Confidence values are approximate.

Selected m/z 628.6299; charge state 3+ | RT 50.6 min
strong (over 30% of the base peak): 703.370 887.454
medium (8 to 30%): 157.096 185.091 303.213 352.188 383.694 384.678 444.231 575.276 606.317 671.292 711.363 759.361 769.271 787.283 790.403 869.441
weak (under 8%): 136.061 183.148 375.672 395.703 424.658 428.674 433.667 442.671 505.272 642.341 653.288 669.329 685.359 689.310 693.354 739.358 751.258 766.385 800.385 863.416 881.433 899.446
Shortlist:
1. TSSKESS[Phospho]PIPSPTSDRK (45%)
2. TS[Phospho]SKESSPIPSPTSDRK (15%)
3. TSS[Phospho]KESSPIPSPTSDRK (15%)
4. T[Phospho]SSKESSPIPSPTSDRK (15%)
These differ only in where the modification sits.
Neutral mass: 1882.868 Da
Annotation for the leading candidate: y2 (303.213) | y4 (505.272) | y5 (606.317) | y6 (703.370) | y6^2 (352.188) | y7 (790.403) | y7^2 (395.703) | y8 (887.454) | y8^2 (444.231) | b7 (787.283) | b8^2 (442.671) | y6-18 (685.359) | y8-18 (869.441) | b7-98 (689.310) | b7-18 (769.271) | b8-18^2 (433.667) | b9-98 (899.446) | PS-28 internal (157.096) | PS internal (185.091)

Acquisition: Species listed for the study: Macaca mulatta and Rattus norvegicus. Sample conditions: material: dorsolateral prefrontal cortex; time: 19.5 years of age; age group: aged, low tau phosphorylation; extract: heat-stable fraction, TiO2 phosphopeptide enrichment. Proteolysis: trypsin. Spectra were acquired on Q Exactive.